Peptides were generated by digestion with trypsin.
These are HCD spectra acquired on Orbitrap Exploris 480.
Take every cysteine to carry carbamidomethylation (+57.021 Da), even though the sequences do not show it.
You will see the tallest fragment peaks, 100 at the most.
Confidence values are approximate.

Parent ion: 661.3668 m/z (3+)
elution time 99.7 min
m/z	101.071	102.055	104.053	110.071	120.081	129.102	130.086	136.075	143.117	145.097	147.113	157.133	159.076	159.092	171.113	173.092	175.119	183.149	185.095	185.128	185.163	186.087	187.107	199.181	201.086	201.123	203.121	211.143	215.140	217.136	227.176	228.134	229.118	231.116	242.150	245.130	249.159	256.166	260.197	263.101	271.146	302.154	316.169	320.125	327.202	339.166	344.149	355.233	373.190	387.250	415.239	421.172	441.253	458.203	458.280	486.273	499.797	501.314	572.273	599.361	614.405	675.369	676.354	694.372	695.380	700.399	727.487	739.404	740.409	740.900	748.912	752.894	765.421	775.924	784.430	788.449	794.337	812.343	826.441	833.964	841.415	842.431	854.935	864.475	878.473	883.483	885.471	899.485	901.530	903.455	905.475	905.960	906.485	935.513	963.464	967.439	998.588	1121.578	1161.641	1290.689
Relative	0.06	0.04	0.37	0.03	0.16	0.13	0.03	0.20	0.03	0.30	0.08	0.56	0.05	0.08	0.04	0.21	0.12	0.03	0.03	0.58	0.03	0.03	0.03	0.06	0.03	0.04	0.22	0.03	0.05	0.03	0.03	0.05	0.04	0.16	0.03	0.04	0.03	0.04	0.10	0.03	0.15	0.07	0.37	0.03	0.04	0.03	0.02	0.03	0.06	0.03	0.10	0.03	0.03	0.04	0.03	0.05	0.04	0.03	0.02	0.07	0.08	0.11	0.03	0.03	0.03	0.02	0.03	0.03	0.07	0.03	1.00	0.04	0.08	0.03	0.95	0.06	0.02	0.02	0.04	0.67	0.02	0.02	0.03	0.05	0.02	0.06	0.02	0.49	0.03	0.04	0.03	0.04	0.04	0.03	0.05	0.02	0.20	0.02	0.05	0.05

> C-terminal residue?
Arginine (R).

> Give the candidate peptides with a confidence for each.
ALMVAPSDRENAIINVLR
Confidence in the match: 99%

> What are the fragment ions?
y1 = 175.12; y4 = 501.31; y6 = 727.49; y10^2 = 599.36; y13^2 = 748.91; y14^2 = 784.43; y15^2 = 833.96; y16^2 = 899.49; b2 = 185.13; b3 = 316.17; b4 = 415.24; b5 = 486.27; y14-NH3^2 = 775.92; a2 = 157.13; a5 = 458.28; VA-CO internal = 143.12; VA internal = 171.11; NA internal = 186.09; II-CO internal = 199.18; MV-CO internal = 203.12; LM-CO internal = 217.14; II internal = 227.18; IN internal = 228.13; MV internal = 231.12; LM internal = 245.13; MVA internal = 302.15; INV internal = 327.20; imm E = 102.06; imm M = 104.05
Likely interfering peptide: TATGFDVEYPLIGDKDLK, 3+, precursor 661.34. Ions: y1 = 147.11; b2 = 173.09; y2 = 260.20; y6 = 675.37; y7 = 788.45; y8 = 901.53; y9 = 998.59; y11 = 1290.69